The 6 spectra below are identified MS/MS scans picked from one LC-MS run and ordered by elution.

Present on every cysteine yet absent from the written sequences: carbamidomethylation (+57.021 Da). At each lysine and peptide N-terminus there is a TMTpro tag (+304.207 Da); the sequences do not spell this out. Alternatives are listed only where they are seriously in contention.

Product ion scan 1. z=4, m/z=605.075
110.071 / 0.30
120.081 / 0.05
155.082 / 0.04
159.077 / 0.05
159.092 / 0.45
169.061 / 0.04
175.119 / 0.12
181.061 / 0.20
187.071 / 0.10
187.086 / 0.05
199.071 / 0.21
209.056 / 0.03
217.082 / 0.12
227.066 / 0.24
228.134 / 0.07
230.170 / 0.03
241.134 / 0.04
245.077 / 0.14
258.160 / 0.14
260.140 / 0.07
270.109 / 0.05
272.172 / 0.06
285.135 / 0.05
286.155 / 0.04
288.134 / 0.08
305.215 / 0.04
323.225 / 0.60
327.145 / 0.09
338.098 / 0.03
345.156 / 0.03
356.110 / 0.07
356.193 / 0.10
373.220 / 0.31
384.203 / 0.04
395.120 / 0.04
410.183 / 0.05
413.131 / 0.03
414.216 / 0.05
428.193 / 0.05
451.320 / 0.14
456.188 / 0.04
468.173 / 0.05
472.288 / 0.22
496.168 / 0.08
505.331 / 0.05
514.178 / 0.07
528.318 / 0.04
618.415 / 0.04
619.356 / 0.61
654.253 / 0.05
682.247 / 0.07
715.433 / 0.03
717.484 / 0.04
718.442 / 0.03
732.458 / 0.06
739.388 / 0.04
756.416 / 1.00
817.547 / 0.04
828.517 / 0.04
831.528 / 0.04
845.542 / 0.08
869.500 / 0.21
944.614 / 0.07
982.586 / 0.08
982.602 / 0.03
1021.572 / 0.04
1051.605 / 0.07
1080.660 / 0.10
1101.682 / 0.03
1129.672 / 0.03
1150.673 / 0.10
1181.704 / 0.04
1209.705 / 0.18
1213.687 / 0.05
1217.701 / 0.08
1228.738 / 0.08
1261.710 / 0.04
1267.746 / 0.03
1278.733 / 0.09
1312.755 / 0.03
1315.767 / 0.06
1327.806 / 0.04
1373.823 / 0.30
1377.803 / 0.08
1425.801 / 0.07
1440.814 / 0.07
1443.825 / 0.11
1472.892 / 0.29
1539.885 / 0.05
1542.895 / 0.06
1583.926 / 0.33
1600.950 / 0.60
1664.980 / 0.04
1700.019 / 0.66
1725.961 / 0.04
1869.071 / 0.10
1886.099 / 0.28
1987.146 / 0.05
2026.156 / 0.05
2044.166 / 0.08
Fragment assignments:
110.07	imm H
120.08	imm F
159.09	imm W
175.12	y1
228.13	y4-17^2
305.22	cleaved tag
327.15	internal GTW-18
345.16	internal GTW
356.19	y3-17
373.22	y3
384.20	internal HFV
414.22	internal WVQ
472.29	y4
619.36	y5
739.39	y6-17
756.42	y6
869.50	y7
982.59	y8
1051.61	y9-18
1150.67	y10-18
1278.73	y11-18
1377.80	y12-18
Match: EDEGTWVQVSLLHFVPTR [good]

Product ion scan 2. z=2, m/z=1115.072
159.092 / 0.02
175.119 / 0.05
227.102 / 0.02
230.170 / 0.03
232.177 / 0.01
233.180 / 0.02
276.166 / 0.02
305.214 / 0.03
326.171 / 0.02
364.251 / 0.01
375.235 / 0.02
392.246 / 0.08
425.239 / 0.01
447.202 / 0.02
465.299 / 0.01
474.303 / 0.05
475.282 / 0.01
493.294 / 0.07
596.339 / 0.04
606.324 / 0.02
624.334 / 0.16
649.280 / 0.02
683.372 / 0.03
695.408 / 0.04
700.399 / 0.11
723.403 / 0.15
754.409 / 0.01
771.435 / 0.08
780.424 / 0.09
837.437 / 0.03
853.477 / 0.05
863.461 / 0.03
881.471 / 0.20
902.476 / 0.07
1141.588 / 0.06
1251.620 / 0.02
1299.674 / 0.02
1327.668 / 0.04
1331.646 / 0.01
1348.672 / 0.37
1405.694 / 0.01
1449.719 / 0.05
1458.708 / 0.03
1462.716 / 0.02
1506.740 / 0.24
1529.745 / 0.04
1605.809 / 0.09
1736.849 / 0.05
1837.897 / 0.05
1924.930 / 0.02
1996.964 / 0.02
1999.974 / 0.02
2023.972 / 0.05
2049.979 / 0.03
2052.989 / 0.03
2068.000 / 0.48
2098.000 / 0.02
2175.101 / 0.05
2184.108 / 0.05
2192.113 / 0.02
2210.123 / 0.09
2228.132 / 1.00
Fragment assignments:
159.09	imm W
175.12	y1
227.10	internal PE
276.17	y2
305.21	cleaved tag
326.17	internal PEV
364.25	a1
375.24	y3
392.25	b1
425.24	internal PEVV
447.20	internal PYW
465.30	a2
474.30	y4
475.28	b2-18
493.29	b2
596.34	a3
606.32	b3-18
624.33	b3
649.28	internal PYWMA
683.37	y6-17
695.41	a4
700.40	y6
723.40	b4
754.41	y7-17
771.44	y7
780.42	b5
853.48	a6
863.46	b6-18
881.47	b6
902.48	y8
1141.59	b8
1251.62	y10
1299.67	a9
1327.67	b9
1331.65	y11-17
1348.67	y11
1449.72	y12
1458.71	b10
1506.74	y13
1529.75	b11
1605.81	y14
1736.85	y15
1837.90	y16
Match: STMVGTPYWMAPEVVTR [firm]

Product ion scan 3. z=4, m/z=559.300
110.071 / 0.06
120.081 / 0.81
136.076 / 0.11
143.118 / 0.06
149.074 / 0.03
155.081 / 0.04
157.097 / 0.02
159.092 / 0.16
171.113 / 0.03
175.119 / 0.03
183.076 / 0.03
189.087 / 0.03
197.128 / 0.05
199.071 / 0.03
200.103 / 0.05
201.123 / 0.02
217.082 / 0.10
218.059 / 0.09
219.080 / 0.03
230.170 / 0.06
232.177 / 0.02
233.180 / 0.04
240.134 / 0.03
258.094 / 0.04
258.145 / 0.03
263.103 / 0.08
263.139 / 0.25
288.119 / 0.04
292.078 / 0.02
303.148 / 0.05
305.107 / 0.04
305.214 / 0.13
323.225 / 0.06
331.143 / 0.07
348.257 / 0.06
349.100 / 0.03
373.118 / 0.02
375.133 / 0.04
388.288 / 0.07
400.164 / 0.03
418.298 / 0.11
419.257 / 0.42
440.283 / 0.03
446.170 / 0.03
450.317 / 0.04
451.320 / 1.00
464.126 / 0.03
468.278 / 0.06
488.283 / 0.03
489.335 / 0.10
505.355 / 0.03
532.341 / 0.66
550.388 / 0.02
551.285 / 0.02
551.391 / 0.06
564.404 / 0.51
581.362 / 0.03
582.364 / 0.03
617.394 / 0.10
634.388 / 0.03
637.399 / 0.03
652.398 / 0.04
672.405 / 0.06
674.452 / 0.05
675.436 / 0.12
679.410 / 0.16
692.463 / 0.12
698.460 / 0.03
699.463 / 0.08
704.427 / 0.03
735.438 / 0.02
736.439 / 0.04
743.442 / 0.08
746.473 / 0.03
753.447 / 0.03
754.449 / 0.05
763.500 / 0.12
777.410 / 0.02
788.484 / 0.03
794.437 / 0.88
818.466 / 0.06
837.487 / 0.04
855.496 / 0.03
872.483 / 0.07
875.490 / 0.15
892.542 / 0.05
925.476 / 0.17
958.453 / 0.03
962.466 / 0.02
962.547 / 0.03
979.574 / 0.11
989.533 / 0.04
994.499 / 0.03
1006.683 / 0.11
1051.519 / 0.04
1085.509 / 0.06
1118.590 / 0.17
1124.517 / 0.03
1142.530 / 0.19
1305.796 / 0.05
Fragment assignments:
120.08	imm F
143.12	internal GI-28
171.11	internal GI
189.09	internal SE-28
199.07	internal SE-18
200.10	internal AQ
201.12	internal IS
217.08	internal SE
218.06	internal CG
240.13	internal GIS-18
258.15	internal GIS
263.10	internal FD
288.12	internal SEA
292.08	internal MC
305.21	cleaved tag
331.14	internal CGI
349.10	internal MCG
419.26	b1
451.32	y1
464.13	internal DMCG
532.34	b2
564.40	y2
674.45	y3-18
675.44	y3-17
679.41	b3
692.46	y3
746.47	y4-17
763.50	y4
777.41	b4-17
794.44	b4
892.54	y5
925.48	b5
962.55	y6-17
979.57	y6
1085.51	b6
1124.52	b7-18
1142.53	b7
Match: NLFDMCGISEAQLK [firm]

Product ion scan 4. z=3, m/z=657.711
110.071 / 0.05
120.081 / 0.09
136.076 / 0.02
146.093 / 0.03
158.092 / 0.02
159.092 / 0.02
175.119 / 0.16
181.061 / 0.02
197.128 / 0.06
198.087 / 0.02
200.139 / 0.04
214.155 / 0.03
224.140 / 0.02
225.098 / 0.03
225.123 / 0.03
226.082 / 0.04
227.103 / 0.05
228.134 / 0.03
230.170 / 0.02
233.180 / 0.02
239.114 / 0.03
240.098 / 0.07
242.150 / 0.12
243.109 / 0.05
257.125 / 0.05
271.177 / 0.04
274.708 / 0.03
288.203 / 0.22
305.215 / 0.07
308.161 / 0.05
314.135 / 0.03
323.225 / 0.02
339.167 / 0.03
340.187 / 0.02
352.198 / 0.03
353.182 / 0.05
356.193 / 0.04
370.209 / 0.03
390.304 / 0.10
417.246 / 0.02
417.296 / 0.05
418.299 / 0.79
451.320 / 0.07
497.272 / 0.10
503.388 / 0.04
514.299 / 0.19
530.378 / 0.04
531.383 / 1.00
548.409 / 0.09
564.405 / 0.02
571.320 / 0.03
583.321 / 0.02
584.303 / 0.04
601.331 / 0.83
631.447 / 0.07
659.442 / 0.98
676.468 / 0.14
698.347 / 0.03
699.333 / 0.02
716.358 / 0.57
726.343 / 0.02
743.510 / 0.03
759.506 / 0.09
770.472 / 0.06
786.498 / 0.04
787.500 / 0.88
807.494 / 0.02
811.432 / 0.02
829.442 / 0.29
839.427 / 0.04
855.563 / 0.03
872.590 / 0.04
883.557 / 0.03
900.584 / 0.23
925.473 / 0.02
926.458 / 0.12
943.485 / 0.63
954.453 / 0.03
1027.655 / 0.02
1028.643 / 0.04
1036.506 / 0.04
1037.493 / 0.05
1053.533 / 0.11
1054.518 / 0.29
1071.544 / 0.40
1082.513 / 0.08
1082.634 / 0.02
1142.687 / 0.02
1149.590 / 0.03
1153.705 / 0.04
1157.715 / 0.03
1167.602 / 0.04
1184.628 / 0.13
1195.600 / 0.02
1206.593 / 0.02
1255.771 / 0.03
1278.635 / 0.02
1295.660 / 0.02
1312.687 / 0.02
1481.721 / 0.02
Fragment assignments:
158.09	y1-17
175.12	y1
200.14	internal NL-28
214.16	internal LQ-28
227.10	internal PE
228.13	internal NL
242.15	internal LQ
243.11	internal QN
257.13	internal QQ
271.18	y2-17
288.20	y2
305.22	cleaved tag
314.14	internal SPE
340.19	internal PEL
356.19	internal LQN
370.21	internal LQQ
390.30	a1
417.25	y3
418.30	b1
497.27	y4-17
503.39	a2
514.30	y4
531.38	b2
583.32	y5-18
584.30	y5-17
601.33	y5
631.45	a3
659.44	b3
698.35	y6-18
699.33	y6-17
716.36	y6
759.51	a4
770.47	b4-17
787.50	b4
811.43	y7-18
829.44	y7
872.59	a5
883.56	b5-17
900.58	b5
925.47	y8-18
926.46	y8-17
943.49	y8
1028.64	b6
1053.53	y9-18
1054.52	y9-17
1071.54	y9
1142.69	b7
1167.60	y10-17
1184.63	y10
1255.77	b8
1295.66	y11-17
1312.69	y11
Match: LLQQLQNLDSPELR [firm]

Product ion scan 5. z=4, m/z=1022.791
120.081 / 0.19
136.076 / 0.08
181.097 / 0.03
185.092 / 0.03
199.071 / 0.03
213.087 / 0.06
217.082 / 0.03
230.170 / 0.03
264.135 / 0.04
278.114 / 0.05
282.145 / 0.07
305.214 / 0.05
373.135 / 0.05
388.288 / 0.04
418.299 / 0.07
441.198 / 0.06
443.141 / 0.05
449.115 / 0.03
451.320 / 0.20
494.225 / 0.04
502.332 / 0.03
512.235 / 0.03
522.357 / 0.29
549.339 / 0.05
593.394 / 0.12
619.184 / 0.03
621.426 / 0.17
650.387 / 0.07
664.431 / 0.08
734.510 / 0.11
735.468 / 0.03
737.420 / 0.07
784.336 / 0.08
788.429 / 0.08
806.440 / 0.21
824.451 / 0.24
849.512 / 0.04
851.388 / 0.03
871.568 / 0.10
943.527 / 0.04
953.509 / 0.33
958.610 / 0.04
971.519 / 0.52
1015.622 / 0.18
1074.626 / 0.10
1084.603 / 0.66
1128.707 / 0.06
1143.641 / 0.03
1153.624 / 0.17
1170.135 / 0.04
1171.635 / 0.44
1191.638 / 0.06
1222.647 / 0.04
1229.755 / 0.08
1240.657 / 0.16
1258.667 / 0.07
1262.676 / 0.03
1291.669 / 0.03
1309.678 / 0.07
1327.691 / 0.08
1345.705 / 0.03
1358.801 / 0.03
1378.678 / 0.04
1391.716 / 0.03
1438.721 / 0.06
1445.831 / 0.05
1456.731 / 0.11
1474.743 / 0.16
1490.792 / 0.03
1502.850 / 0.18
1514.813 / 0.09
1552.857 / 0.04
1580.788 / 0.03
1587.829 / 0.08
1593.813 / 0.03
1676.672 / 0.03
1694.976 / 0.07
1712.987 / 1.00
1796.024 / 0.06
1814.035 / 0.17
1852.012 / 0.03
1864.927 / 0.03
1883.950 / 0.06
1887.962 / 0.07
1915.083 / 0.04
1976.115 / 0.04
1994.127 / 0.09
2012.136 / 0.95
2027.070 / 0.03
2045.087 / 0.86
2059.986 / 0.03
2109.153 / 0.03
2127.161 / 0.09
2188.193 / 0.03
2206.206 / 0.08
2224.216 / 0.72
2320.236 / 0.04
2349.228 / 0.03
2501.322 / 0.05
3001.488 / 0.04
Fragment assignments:
120.08	imm F
136.08	imm Y
185.09	internal PD-28
199.07	internal SE-18
213.09	internal PD
217.08	internal SE
278.11	internal YN
305.21	cleaved tag
418.30	b1
451.32	y1
512.24	internal PDPTT
522.36	y2
549.34	b2
621.43	y3
650.39	b3
734.51	y4
737.42	b4
806.44	b5-18
824.45	b5
871.57	y5
943.53	a6
953.51	b6-18
971.52	b6
1015.62	y7
1084.60	b7
1128.71	y8
1143.64	a8
1153.62	b8-18
1171.64	b8
1229.76	y9
1240.66	b9-18
1258.67	b9
1327.69	b10-18
1345.71	b10
1358.80	y10
1445.83	y11
1456.73	b11-18
1474.74	b11
1502.85	y12
1587.83	b12
1694.98	y14-18
1712.99	y14
1796.02	y15-18
1814.04	y15
1864.93	b14
1915.08	y16
1994.13	y17-18
2012.14	y17
2059.99	b16-17
2109.15	y18-18
2127.16	y18
2206.21	y19-18
2224.22	y19
2320.24	y20-18
2501.32	y21
Match: IMTSSFLSSSEIYNPDPTTPLGSETLGSHLVAK [firm]

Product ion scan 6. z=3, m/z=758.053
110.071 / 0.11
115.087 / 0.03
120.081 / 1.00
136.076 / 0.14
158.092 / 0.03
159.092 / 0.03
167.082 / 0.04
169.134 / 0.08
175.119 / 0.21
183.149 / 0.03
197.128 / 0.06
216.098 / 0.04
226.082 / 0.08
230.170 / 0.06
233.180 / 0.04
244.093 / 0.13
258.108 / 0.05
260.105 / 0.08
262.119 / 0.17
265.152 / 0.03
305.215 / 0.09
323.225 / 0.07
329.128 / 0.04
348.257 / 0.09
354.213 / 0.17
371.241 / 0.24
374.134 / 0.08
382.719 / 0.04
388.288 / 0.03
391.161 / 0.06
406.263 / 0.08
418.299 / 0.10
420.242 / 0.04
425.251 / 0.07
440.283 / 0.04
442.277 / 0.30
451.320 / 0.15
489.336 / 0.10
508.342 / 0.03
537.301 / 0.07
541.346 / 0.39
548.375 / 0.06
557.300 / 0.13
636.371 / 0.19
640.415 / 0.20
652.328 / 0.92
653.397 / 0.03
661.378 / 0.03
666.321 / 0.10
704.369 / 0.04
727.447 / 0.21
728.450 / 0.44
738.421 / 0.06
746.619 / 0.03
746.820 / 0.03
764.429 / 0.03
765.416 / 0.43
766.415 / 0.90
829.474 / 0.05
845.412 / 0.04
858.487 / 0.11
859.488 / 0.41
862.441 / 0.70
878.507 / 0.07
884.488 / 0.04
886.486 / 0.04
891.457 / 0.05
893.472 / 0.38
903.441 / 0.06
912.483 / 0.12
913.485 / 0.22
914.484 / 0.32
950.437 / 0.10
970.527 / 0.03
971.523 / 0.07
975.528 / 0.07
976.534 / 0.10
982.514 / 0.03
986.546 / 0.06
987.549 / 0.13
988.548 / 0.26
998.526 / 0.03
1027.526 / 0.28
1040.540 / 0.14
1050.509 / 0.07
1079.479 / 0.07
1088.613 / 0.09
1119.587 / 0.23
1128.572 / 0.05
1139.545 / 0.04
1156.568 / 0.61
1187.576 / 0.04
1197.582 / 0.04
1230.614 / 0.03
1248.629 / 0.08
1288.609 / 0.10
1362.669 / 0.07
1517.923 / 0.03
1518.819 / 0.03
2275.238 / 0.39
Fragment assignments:
120.08	imm F
158.09	y1-17
175.12	y1
305.22	cleaved tag
354.21	y3-17
371.24	y3
391.16	internal FNE
406.26	b1
425.25	y4-17
442.28	y4
537.30	b2
541.35	y5
640.42	y6
652.33	b3
727.45	y7
765.42	b4
858.49	y8
884.49	a5
912.48	b5
986.55	y9
Match: TMDIFNEMQMSVVAPVR [firm]

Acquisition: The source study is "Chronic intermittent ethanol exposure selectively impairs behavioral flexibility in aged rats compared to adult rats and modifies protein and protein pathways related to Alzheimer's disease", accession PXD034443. Species sampled: Rattus norvegicus. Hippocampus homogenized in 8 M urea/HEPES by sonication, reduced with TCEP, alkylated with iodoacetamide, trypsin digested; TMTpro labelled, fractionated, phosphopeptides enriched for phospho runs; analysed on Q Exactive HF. Conditions of this sample: material: hippocampus; time: aged (70 weeks old at start); tmt mix: ethanol gavage and water gavage rats; fraction: 9. Digest: trypsin. Acquisition instrument: Q Exactive HF.